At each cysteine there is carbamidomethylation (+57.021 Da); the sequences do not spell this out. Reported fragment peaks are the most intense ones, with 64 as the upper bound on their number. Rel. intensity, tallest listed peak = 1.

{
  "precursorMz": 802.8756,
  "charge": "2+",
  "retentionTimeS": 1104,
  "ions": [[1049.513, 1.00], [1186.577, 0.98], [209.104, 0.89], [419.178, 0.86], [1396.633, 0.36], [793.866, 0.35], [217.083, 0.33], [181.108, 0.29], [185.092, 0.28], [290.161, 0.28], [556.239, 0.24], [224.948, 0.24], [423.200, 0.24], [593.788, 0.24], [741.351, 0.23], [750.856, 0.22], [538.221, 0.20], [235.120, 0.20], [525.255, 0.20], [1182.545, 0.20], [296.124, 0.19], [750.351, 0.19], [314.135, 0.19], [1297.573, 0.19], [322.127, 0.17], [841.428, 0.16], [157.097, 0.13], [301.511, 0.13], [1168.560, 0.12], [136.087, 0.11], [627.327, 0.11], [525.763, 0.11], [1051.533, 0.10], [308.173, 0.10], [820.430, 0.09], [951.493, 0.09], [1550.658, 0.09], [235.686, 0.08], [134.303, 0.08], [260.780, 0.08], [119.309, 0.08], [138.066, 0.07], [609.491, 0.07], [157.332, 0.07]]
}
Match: HAVDQLRGGDHPSES, probability 0.99
Chemical formula: C65H101N23O25
Explained intensity: 84%
Cleavages seen: 8 of 14
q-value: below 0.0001
Neutral mass: 1603.737 Da
Order not shown by the fragments: H1-A2, Q5-R7, G8-D10, S13-E14
Marked peaks: 157.10 (PS-CO internal), 181.11 (a2), 185.09 (PS internal), 209.10 (b2), 217.08 (y2-H2O), 235.12 (HP internal), 290.16 (b3-H2O), 296.12 (PSE-H2O internal), 308.17 (b3), 314.14 (PSE internal), 322.13 (y3), 419.18 (y4), 423.20 (b4), 525.26 (b10^2), 538.22 (y5-H2O), 556.24 (y5), 593.79 (b11^2), 741.35 (b14-H2O^2), 750.35 (b14^2), 750.86 (b14^2+i), 793.87 (precursor-H2O^2), 820.43 (b7), 1049.51 (b10), 1168.56 (b11-H2O), 1182.55 (y11), 1186.58 (b11), 1297.57 (y12), 1396.63 (y13)

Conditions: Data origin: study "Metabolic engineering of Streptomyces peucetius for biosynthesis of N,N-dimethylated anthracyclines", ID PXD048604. The sample was sourced from Streptomyces peucetius subsp. caesius. Protease used: trypsin. Instrument: Q Exactive HF (fragmentation by HCD).